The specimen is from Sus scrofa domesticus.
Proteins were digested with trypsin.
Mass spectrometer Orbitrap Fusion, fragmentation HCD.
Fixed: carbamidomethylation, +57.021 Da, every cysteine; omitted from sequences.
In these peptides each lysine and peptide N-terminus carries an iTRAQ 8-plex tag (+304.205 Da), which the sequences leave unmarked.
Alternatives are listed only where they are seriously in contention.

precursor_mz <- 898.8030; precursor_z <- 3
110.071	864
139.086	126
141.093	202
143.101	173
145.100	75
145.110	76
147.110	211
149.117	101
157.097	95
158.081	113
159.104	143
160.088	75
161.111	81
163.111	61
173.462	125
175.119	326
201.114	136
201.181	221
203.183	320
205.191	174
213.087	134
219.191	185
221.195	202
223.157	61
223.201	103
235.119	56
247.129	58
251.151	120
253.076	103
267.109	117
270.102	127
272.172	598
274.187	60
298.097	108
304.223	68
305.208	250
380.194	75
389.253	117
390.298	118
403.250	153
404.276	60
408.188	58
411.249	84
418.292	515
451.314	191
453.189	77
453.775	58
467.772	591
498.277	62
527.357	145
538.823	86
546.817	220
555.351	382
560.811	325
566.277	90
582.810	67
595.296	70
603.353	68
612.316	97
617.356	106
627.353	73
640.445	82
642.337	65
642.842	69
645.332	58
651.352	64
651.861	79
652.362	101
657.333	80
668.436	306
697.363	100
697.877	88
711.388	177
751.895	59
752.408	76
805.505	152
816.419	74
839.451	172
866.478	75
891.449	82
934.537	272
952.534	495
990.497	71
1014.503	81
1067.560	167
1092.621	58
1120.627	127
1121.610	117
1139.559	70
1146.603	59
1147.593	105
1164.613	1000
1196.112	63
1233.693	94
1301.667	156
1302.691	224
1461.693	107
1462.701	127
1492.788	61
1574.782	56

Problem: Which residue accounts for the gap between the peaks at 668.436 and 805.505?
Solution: Gap: 137.069 | Match: histidine (H) | Residue mass: 137.059

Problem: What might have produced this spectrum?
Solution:
- LHLHEWICHPDLQVNSHVR	99%

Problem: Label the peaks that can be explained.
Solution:
mz,ion
1164.613,y10
110.071,imm(H)
467.772,b5^2
418.292,b1
952.534,y8
555.351,b2
175.119,y1
560.811,b6^2
668.436,b3
934.537,b5
711.388,y6
839.451,y7
1067.560,y9
1301.667,y11
403.250,b4^2
805.505,b4
527.357,a2
213.087,internal PD
1462.701,y12 iso1
270.102,internal CH-CO
1120.627,b6
251.151,internal HL
390.298,a1
267.109,internal HE
298.097,internal CH
1461.693,y12
617.356,b7^2
1147.593,y10-NH3
697.363,b8^2
612.316,y5
1233.693,b7
411.249,y3
640.445,a3
453.189,internal HEW
380.194,internal LHE
595.296,y5-NH3
642.842,y11-H2O^2 iso1
582.810,y10^2
642.337,y11-H2O^2
651.352,y11^2
498.277,y4
223.157,internal HL-CO
274.187,y2
1146.603,y10-H2O
1092.621,a6
1574.782,y13
235.119,internal HP

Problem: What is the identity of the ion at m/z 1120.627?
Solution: The peak at m/z 1120.627 is b6: the first 6 residues (LHLHEW), charge 1+.

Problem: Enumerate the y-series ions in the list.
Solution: y1, y2, y3, y4, y5, y6, y7, y8, y9, y10, y11, y12 and y13.